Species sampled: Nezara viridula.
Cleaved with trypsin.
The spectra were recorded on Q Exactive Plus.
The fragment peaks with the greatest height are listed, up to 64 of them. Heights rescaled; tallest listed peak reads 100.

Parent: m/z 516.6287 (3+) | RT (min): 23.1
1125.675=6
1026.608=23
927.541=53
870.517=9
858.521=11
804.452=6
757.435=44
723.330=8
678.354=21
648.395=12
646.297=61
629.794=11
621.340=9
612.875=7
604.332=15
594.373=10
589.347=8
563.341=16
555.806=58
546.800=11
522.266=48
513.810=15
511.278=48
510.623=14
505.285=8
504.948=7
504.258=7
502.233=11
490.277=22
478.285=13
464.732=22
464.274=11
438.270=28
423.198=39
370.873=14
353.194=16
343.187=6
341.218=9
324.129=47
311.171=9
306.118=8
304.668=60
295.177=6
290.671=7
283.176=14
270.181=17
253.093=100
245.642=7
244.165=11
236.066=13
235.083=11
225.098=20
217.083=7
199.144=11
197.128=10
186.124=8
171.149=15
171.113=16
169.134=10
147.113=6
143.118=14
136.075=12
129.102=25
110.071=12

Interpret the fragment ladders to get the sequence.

The precursor's neutral mass is 1546.864 Da, given m/z 516.6287 and charge 3+.

The y ladder begins at 19.018 (water plus a proton) and is read from the C-terminus:
y1 147.113: +128.095 = K
y2 244.165: +97.052 = P
y3 341.218: +97.053 = P
y4 438.270: +97.052 = P
y5 594.373: +156.103 = R
y6 757.435: +163.062 = Y
y7 870.517: +113.082 = L/I
y8 927.541: +57.024 = G
y9 1026.608: +99.067 = V
y10 1125.675: +99.067 = V
Step from the final y ion to the whole peptide (MH+): 422.20 = an unresolved gap

b ions read from the N-terminal end; the starting point is a proton (1.007):
b2 253.093: +252.086 = possibly D + H (order not shown)
b3 324.129: +71.036 = A
b4 423.198: +99.069 = V
b5 522.266: +99.068 = V
b6 621.340: +99.074 = V
b7 678.354: +57.014 = G

Result: (252.086 Da)AVVVGLYRPPPK, incomplete where a mass is shown. L = Leu or Ile.

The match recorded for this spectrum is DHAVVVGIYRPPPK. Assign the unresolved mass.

252.086: DH, 252.086 by calculation
The whole peptide comes to 1546.862 Da, against 1546.864 measured.

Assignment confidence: 99%
Assignments: {"147.113": "y1", "244.165": "y2", "341.218": "y3", "171.113": "y3(2+)", "438.270": "y4", "594.373": "y5", "757.435": "y6", "870.517": "y7", "927.541": "y8", "464.274": "y8(2+)", "1026.608": "y9", "513.810": "y9(2+)", "1125.675": "y10", "563.341": "y10(2+)", "612.875": "y11(2+)", "648.395": "y12(2+)", "478.285": "y13(3+)", "253.093": "b2", "324.129": "b3", "423.198": "b4", "522.266": "b5", "621.340": "b6", "311.171": "b6(2+)", "678.354": "b7", "555.806": "b10(2+)", "604.332": "b11(2+)", "129.102": "y1-H2O", "235.083": "b2-H2O", "306.118": "b3-H2O", "504.258": "b5-H2O", "546.800": "b10-H2O(2+)", "225.098": "a2", "510.623": "parent-H2O(3+)", "171.149": "internal-VV-CO", "199.144": "internal-VV", "270.181": "internal-AVV", "490.277": "internal-GIYR", "110.071": "H immonium", "136.075": "Y immonium"}